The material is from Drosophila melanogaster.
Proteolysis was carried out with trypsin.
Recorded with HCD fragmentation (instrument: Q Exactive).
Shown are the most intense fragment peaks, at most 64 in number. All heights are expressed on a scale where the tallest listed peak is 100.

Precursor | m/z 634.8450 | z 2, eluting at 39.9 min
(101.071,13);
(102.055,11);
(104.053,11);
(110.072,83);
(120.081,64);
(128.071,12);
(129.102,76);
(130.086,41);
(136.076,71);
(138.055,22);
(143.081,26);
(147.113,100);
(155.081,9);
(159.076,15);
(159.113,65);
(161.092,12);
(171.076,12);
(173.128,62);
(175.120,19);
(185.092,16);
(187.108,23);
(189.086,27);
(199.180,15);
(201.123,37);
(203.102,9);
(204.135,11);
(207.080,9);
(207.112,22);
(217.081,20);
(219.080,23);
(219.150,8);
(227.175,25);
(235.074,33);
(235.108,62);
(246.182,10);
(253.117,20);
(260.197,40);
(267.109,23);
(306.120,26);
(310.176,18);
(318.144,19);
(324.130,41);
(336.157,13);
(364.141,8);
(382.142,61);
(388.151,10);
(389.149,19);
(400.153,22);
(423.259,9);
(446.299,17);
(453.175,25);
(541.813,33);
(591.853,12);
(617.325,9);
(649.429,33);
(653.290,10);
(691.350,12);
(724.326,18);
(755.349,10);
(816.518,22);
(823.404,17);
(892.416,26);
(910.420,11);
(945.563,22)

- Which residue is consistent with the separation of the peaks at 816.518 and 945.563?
  The interval measures 129.045 and matches glutamate (E), residue mass 129.043.

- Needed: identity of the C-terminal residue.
  Lysine, written K.

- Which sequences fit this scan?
    GEHESLAVSVIK (secure, 99%)

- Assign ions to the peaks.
  y_1 (147.113) | H immonium (110.072) | y_1-H2O (129.102) | b_3 (324.130) | y_1-NH3 (130.086) | y_2 (260.197) | y_10^2 (541.813) | b_3-H2O (306.120) | b_9-H2O (892.416) | b_4 (453.175) | y_8 (816.518) | y_9 (945.563) | b_6-H2O^2 (318.144) | b_7 (724.326) | b_8 (823.404) | y_4 (446.299) | a_2 (159.076) | b_9 (910.420) | E immonium (102.055) | b_6 (653.290)

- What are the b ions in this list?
  b3, b4, b6, b7, b8 and b9.

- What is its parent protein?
  HDC10856 (HDC10856, Q4PLW3), residues 41 to 52.

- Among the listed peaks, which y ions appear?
  y1, y2, y4, y8, y9 and y10.

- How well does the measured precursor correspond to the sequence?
  Theoretical m/z 634.8459; mass error -1.4 ppm.